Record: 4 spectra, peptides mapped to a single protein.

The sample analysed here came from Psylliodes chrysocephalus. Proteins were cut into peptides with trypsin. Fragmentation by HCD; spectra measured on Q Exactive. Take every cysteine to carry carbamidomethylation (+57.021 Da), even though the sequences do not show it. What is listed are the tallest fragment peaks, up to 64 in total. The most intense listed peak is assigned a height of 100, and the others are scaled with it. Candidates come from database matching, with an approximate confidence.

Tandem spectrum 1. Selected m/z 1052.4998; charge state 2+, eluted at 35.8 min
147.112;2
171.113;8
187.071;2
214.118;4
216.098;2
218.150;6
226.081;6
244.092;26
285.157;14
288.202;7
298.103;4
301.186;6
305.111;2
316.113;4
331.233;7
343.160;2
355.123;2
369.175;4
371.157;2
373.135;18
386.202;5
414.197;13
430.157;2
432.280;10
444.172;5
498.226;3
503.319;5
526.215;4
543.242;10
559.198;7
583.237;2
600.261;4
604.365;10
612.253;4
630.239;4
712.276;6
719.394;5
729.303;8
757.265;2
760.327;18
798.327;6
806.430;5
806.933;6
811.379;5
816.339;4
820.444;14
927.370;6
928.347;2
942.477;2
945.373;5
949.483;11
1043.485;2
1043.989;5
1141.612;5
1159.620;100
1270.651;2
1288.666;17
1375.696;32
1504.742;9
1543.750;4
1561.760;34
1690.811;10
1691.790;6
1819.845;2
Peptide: AVNEEGESEPLETDTATLAK (0.99)
Labelled peaks: 147.112: y1 | 218.150: y2 | 331.233: y3 | 432.280: y4 | 503.319: y5 | 604.365: y6 | 719.394: y7 | 820.444: y8 | 949.483: y9 | 1159.620: y11 | 1288.666: y12 | 1375.696: y13 | 1504.742: y14 | 1561.760: y15 | 1690.811: y16 | 1819.845: y17 | 171.113: b2 | 285.157: b3 | 414.197: b4 | 543.242: b5 | 600.261: b6 | 729.303: b7 | 816.339: b8 | 945.373: b9 | 1141.612: y11-H2O | 1270.651: y12-H2O | 1543.750: y15-H2O | 526.215: b5-NH3 | 583.237: b6-NH3 | 712.276: b7-NH3 | 798.327: b8-H2O | 927.370: b9-H2O | 928.347: b9-NH3 | 386.202: a4 | 1043.485: parent-H2O++ | 1043.989: parent-NH3++ | 187.071: internal EG | 214.118: internal VN | 216.098: internal NE-CO | 226.081: internal NE-H2O | 244.092: internal NE | 298.103: internal EEG-H2O | 316.113: internal EEG | 343.160: internal VNE | 355.123: internal NEE-H2O | 373.135: internal NEE | 430.157: internal NEEG

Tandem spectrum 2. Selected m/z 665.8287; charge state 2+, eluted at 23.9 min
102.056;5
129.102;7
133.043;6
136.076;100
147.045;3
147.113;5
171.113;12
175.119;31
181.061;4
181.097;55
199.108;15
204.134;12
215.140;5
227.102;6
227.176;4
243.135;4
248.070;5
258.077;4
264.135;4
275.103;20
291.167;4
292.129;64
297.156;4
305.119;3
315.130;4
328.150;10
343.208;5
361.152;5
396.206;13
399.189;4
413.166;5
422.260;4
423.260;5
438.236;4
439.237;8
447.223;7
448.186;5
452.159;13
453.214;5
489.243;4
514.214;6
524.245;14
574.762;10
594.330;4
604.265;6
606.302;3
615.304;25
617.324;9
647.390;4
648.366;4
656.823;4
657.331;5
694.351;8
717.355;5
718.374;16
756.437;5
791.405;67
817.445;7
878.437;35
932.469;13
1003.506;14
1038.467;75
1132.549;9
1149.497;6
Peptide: TPEADVTGLNEGK (0.99)
Labelled peaks: 147.113: y1 | 204.134: y2 | 447.223: y4 | 617.324: y6 | 718.374: y7 | 817.445: y8 | 932.469: y9 | 1003.506: y10 | 1132.549: y11 | 615.304: y12++ | 199.108: b2 | 328.150: b3 | 399.189: b4 | 514.214: b5 | 129.102: y1-H2O | 606.302: y12-H2O++ | 181.097: b2-H2O | 171.113: a2 | 656.823: parent-H2O++ | 413.166: internal PEAD | 102.056: immonium E | 657.331: parent-H2O++ 13C

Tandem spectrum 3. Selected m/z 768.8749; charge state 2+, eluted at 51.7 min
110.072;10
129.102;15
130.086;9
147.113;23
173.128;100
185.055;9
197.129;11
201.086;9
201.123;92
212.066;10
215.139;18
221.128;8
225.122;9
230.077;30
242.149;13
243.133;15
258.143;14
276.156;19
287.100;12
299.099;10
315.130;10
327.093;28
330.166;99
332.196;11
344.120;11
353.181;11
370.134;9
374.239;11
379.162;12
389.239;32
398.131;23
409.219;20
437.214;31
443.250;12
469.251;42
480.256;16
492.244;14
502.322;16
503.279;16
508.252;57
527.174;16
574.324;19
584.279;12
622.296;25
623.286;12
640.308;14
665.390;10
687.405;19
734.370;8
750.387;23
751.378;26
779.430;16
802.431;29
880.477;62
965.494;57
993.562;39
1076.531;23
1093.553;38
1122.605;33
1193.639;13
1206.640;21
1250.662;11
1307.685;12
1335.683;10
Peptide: DNGGAEITNYIIEK (0.90)
Labelled peaks: 147.113: y1 | 276.156: y2 | 389.239: y3 | 502.322: y4 | 665.390: y5 | 779.430: y6 | 880.477: y7 | 993.562: y8 | 1122.605: y9 | 1193.639: y10 | 1250.662: y11 | 1307.685: y12 | 230.077: b2 | 287.100: b3 | 344.120: b4 | 129.102: y1-H2O | 130.086: y1-NH3 | 258.143: y2-H2O | 212.066: b2-H2O | 327.093: b4-NH3 | 398.131: b5-NH3 | 527.174: b6-NH3 | 315.130: internal GGAE | 379.162: internal TNY | 492.244: internal ITNY

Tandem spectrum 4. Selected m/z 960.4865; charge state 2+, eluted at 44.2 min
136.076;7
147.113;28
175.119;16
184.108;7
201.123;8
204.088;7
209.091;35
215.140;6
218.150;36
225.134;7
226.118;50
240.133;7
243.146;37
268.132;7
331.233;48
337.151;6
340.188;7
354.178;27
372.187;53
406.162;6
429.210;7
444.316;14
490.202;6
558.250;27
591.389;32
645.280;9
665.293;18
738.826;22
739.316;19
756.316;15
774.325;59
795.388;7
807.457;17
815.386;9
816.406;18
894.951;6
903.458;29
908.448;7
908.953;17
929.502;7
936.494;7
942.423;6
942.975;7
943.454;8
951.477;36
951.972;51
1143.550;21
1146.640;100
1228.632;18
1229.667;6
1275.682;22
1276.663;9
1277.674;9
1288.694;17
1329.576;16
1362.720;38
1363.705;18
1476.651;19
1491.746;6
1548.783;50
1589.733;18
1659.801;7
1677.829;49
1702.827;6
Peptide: NKEGESEPLETDFILAK (0.99)
Labelled peaks: 147.113: y1 | 218.150: y2 | 331.233: y3 | 444.316: y4 | 591.389: y5 | 807.457: y7 | 936.494: y8 | 1146.640: y10 | 1275.682: y11 | 1362.720: y12 | 1491.746: y13 | 1548.783: y14 | 1677.829: y15 | 903.458: y16++ | 243.146: b2 | 372.187: b3 | 429.210: b4 | 558.250: b5 | 645.280: b6 | 774.325: b7 | 1329.576: b12 | 665.293: b12++ | 1476.651: b13 | 738.826: b13++ | 1589.733: b14 | 1702.827: b15 | 201.123: y2-NH3 | 1659.801: y15-H2O | 894.951: y16-NH3++ | 225.134: b2-H2O | 226.118: b2-NH3 | 354.178: b3-H2O | 756.316: b7-H2O | 951.477: parent-H2O++ | 951.972: parent-NH3++ | 340.188: internal EPL

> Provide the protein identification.
non-specific serine/threonine protein kinase (PSYICH_LOCUS4557, A0A9P0CR31).